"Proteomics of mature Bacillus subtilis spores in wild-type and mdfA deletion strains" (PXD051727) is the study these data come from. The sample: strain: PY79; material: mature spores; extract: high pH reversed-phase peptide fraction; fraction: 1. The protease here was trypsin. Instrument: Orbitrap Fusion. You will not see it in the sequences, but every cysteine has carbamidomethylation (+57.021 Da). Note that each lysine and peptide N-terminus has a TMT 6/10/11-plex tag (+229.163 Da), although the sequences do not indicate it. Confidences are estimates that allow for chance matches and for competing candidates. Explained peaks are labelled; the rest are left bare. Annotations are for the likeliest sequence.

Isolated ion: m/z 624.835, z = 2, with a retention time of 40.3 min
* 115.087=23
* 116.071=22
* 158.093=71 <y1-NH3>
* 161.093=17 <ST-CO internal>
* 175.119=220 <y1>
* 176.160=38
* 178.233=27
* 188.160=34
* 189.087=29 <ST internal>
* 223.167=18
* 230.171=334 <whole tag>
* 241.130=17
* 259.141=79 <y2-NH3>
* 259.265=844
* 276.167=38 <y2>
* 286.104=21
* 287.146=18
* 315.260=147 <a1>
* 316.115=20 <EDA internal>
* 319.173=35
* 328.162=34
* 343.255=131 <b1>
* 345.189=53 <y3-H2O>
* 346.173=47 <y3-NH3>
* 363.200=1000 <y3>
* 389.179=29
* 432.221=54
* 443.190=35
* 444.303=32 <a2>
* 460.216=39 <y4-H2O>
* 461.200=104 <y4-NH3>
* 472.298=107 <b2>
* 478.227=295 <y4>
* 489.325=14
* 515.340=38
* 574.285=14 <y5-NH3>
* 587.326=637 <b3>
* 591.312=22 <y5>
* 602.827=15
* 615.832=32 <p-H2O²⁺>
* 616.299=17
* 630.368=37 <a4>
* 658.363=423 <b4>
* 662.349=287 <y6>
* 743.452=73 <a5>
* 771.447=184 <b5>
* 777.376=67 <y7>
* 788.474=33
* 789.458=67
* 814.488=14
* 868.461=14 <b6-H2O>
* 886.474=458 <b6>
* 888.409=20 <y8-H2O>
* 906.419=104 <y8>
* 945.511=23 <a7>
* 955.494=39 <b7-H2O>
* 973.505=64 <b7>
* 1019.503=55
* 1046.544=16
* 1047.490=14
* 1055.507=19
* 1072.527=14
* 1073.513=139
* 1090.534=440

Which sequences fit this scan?
IEDALN(deam)STR
Chance of being right: 99%
Alternative assignments: none

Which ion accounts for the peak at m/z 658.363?
Identity of m/z 658.363: b4 - the first 4 residues (IEDA), charge 1+.